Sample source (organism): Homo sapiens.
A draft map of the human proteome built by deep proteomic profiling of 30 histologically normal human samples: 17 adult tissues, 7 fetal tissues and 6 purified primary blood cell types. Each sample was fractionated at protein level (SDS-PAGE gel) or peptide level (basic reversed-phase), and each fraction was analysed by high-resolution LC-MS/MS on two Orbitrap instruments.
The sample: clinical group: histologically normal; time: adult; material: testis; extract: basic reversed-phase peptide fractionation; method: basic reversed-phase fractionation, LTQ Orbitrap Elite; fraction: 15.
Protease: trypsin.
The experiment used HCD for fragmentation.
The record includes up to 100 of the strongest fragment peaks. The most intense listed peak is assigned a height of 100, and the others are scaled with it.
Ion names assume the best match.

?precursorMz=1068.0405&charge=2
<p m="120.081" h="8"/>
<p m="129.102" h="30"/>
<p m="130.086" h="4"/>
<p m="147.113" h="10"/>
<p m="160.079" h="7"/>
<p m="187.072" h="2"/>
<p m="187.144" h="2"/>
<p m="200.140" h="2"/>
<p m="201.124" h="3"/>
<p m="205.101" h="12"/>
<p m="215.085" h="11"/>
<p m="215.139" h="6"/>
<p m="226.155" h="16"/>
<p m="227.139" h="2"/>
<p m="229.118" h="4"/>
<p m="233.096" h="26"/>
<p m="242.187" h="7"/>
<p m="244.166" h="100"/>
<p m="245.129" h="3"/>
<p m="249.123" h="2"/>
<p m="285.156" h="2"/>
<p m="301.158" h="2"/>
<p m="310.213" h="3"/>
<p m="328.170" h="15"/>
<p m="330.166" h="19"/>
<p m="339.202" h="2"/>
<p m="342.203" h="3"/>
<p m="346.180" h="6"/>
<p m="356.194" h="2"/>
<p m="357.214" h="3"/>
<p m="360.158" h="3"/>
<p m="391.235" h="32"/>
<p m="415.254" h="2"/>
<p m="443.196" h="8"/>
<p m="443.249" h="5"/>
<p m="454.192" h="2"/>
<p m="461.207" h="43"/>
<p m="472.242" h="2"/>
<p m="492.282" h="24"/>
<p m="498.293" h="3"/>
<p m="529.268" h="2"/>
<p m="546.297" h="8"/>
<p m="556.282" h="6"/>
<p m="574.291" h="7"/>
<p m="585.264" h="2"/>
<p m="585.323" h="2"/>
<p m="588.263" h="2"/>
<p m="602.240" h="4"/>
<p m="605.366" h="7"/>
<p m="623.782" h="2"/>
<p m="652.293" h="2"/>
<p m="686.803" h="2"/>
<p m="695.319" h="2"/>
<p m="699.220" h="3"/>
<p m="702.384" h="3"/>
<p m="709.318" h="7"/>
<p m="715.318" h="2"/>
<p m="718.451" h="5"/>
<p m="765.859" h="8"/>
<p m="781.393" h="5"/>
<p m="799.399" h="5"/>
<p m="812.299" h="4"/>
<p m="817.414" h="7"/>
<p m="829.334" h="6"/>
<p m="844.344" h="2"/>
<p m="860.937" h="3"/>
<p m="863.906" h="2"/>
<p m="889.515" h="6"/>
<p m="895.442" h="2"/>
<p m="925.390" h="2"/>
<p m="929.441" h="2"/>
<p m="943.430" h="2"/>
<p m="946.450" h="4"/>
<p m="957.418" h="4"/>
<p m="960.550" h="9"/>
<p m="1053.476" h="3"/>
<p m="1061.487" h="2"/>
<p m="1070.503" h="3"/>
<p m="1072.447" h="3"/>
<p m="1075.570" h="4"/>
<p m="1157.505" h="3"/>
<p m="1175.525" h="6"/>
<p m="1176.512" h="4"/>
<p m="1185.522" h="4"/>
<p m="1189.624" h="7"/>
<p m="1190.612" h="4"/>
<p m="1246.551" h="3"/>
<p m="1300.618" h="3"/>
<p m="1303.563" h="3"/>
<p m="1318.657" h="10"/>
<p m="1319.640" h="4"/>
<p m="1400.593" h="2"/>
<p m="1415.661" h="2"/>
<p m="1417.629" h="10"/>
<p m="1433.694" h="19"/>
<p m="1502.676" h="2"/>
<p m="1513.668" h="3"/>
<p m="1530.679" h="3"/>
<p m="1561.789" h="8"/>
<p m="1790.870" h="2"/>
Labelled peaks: 120.081: imm. F, 129.102: y1-H2O, 130.086: y1-NH3, 147.113: y1, 187.072: internal DA, 187.144: internal TL-CO, 201.124: internal LD-CO, 205.101: a2, 215.085: b2-H2O, 215.139: internal TL, 226.155: y2-H2O, 227.139: y2-NH3, 229.118: internal LD, 233.096: b2, 242.187: internal LK, 244.166: y2, 245.129: internal FP, 249.123: internal TF, 285.156: internal GNL, 328.170: b3-H2O, 330.166: internal TLD, 342.203: internal LDL, 346.180: b3, 356.194: internal AGNL, 357.214: internal DLK, 391.235: y3, 443.196: b4-H2O, 443.249: internal TLDL, 461.207: b4, 472.242: internal DLKD, 492.282: y4, 546.297: a5, 556.282: b5-H2O, 574.291: b5, 588.263: b10++, 605.366: y5, 623.782: b11++, 652.293: b12++, 702.384: b6, 709.318: b13++, 718.451: y6, 765.859: b14++, 781.393: y14++, 799.399: b7-H2O, 817.414: b7, 889.515: y8, 895.442: y16++, 946.450: b8, 960.550: y9, 1075.570: y10, 1157.505: b10-H2O, 1175.525: b10, 1189.624: y11, 1246.551: b11, 1318.657: y12, 1400.593: b13-NH3, 1417.629: b13, 1433.694: y13, 1513.668: b14-NH3, 1561.789: y14
Match: MTLDLKDENDAGNLITFPK
Probability correct: 99%
Precursor mass error: +2.3 ppm
Intensity explained: 83%
Protein match: Serine/threonine-protein kinase 31 (STK31, Q9BXU1)
Species: Homo sapiens
Precursor neutral mass: 2134.066 Da
Order not shown by the fragments: M1-T2